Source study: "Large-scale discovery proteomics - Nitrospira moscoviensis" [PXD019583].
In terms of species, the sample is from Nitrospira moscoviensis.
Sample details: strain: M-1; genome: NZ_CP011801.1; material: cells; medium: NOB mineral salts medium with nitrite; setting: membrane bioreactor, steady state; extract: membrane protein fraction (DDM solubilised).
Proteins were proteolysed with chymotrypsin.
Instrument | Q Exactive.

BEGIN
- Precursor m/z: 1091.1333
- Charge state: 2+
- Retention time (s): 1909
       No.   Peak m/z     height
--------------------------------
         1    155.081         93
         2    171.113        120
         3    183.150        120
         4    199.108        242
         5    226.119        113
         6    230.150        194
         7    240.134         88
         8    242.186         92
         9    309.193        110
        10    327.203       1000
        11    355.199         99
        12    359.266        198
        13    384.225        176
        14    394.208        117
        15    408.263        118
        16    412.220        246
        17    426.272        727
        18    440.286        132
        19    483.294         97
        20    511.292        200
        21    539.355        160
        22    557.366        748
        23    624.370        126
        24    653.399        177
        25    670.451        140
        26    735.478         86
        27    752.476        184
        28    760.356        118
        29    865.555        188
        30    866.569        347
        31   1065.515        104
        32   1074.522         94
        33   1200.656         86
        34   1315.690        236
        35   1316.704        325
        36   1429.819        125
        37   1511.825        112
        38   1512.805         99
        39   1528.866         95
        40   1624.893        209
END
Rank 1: LKGPTGVVIGYDDPVLPTKVL, 0.90
Precursor error: +2.9 ppm; Cleavages seen: 9 of 20; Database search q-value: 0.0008; Organism: Nitrospira moscoviensis; Neutral mass: 2180.252 Da; Specificity: one end was not made by the enzyme
Assigned peaks: 359.266 is y3 +KVL, 557.366 is y5 +PT, 670.451 is y6 +L, 866.569 is y8 +PV, 1316.704 is y12, 1429.819 is y13 +I, 1528.866 is y14 +V, 242.186 is b2 +LK, 653.399 is b7, 752.476 is b8 +V, 865.555 is b9 +I, 1200.656 is b12 +GYD, 1315.690 is b13 +D, 1511.825 is b15 +PV, 1624.893 is b16 +L, 539.355 is y5-H2O, 155.081 is internal GP, 171.113 is internal IG, 199.108 is internal PT, 230.150 is internal TK, 309.193 is internal PTK-H2O, 327.203 is internal PTK, 355.199 is internal PTGV, 384.225 is internal KGPT, 426.272 is internal PTKV, 440.286 is internal LPTK